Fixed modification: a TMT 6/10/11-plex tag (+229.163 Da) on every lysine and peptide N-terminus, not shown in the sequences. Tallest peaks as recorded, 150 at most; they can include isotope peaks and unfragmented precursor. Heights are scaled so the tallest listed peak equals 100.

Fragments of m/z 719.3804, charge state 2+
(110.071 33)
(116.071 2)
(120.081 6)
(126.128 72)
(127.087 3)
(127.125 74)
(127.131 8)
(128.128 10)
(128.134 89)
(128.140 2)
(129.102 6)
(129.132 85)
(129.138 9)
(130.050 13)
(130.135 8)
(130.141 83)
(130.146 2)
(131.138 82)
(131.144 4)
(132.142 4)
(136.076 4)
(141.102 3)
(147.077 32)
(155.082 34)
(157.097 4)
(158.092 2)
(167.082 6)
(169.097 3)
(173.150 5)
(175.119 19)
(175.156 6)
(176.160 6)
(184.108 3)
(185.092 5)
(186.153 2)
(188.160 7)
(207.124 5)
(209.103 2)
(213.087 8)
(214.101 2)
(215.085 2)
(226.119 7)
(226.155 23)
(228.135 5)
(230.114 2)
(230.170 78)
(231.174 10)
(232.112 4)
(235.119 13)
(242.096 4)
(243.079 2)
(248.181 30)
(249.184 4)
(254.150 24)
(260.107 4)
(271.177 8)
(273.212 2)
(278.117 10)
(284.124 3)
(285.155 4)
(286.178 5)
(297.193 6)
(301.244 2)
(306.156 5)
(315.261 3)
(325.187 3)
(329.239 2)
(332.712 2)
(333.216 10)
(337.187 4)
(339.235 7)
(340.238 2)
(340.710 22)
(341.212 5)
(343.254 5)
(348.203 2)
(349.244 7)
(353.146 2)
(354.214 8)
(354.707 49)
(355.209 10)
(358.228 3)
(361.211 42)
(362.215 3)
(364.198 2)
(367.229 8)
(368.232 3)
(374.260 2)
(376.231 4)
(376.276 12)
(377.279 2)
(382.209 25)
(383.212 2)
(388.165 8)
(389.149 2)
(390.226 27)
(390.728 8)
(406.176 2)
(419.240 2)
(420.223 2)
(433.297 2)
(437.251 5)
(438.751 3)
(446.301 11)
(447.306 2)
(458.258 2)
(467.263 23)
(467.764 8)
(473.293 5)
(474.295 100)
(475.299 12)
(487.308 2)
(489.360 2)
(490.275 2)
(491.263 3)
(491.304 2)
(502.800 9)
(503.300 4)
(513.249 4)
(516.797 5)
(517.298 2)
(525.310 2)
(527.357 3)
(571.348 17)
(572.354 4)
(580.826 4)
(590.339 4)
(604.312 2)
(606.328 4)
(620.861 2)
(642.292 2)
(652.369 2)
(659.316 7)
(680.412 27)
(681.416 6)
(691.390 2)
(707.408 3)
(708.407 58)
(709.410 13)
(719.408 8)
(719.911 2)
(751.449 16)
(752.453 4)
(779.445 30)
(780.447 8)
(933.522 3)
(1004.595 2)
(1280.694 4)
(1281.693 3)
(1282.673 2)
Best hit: MLPHAPGVQMQ - 0.99
PTMs: only the fixed ones
Formula: C60[13C]4H105N16[15N]O16S2
Monoisotopic mass: 1436.7471 Da
Error: -0.6 ppm
Intensity explained: 71%
Precursor neutral mass: 1436.746 Da
Peak annotations:
147.077  y1
278.117  y2
406.176  y3
659.316  y6
361.211  b1
474.295  b2
571.348  b3
708.407  b4
779.445  b5
390.226  b5++
438.751  b6++
933.522  b7
467.263  b7++
516.797  b8++
580.826  b9++
260.107  y2-H2O
388.165  y3-H2O
389.149  y3-NH3
642.292  y6-NH3
458.258  b7-H2O++
333.216  a1
446.301  a2
680.412  a4
751.449  a5
226.119  int. APG
254.150  int. PGV
285.155  int. GVQ
306.156  int. PHA
325.187  int. APGV
348.203  int. LPH
382.209  int. PGVQ
419.240  int. LPHA
513.249  int. PGVQM
110.071  H immonium
230.170  intact tag
126.128  tag reporter
127.125  tag reporter
127.131  tag reporter
128.128  tag reporter
128.134  tag reporter
128.140  tag reporter
129.132  tag reporter
129.138  tag reporter
130.135  tag reporter
130.141  tag reporter
130.146  tag reporter
131.138  tag reporter
131.144  tag reporter
132.142  tag reporter 13C
231.174  intact tag 13C
362.215  b1 13C
383.212  int. PGVQ 13C
390.728  b5++ 13C
447.306  a2 13C
467.764  b7++ 13C
475.299  b2 13C
517.298  b8++ 13C
572.354  b3 13C
681.416  a4 13C
709.410  b4 13C
752.453  a5 13C
780.447  b5 13C

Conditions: The sample was sourced from Homo sapiens. The study asks how homozygous knockout of HBB in the human erythroid progenitor cell line HUDEP2 leads to up-regulation of HBG1/2 (fetal globin). Wild-type and HBB-knockout cells (three biological replicates each) were compared by ATAC-seq, RNA-seq, TMT-labelled proteomics and TiO2-enriched phosphoproteomics. Sample conditions: strain: HUDEP2; material: cells; mixed conditions: wild type and HBB knockout. Digestion protease: trypsin. Acquired on LTQ Orbitrap with HCD.